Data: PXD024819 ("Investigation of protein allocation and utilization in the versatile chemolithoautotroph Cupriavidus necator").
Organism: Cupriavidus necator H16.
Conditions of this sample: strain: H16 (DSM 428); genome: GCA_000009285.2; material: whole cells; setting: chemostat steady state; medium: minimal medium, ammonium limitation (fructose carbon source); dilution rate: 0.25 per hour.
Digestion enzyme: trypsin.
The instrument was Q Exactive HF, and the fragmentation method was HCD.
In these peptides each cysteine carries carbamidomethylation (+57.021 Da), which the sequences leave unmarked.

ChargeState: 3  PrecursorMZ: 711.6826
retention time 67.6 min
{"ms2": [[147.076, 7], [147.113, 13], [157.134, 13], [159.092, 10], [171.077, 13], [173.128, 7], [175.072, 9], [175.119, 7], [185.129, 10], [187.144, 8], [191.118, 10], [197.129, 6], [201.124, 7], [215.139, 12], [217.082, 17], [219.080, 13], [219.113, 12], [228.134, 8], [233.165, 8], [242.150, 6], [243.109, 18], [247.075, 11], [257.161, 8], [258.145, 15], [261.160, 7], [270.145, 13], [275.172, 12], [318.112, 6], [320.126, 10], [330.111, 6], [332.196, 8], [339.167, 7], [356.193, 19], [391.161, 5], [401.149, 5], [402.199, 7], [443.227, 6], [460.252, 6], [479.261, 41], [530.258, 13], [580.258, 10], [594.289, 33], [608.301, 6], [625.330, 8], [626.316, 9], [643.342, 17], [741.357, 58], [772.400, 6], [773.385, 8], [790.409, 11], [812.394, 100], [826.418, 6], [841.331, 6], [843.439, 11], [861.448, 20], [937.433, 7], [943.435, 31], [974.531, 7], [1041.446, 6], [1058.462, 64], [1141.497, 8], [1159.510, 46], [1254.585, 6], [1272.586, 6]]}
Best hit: SSLNQLFALTN(deam)MAFDGFQK
Estimated probability: 99%
Could also be: none
Formula: C96H145N23O30S; Mass error: +0.5 ppm; Intensity explained: 91%; Species: Cupriavidus necator; Neutral mass: 2132.026 Da; Residues the ladder does not order: L3-N4, G16-F17
Fragment assignments: 147.076 a2; 147.113 y1; 157.134 internal AL-CO; 173.128 internal SL-CO; 175.072 b2; 185.129 internal AL; 187.144 internal LT-CO; 191.118 internal FA-CO; 197.129 internal LT-H2O; 201.124 internal SL; 215.139 internal LT; 217.082 internal TN(deam); 219.080 internal N(deam)M-CO; 219.113 internal FA; 228.134 internal LN; 233.165 internal LF-CO; 242.150 internal QL; 243.109 internal NQ; 247.075 internal N(deam)M; 257.161 y2-H2O; 258.145 y2-NH3; 261.160 internal LF; 270.145 b3-H2O; 275.172 y2; 318.112 internal N(deam)MA; 320.126 internal FDG; 332.196 internal LFA; 356.193 internal LNQ; 391.161 internal AFDG; 402.199 b4; 443.227 internal SLNQ; 460.252 internal QLFA; 479.261 y4; 530.258 b5; 580.258 y10++; 594.289 y5; 625.330 b6-H2O; 626.316 b6-NH3; 643.342 b6; 741.357 y6; 772.400 b7-H2O; 773.385 b7-NH3; 790.409 b7; 812.394 y7; 843.439 b8-H2O; 861.448 b8; 943.435 y8; 974.531 b9; 1058.462 y9; 1141.497 y10-H2O; 1159.510 y10; 1254.585 y11-H2O; 1272.586 y11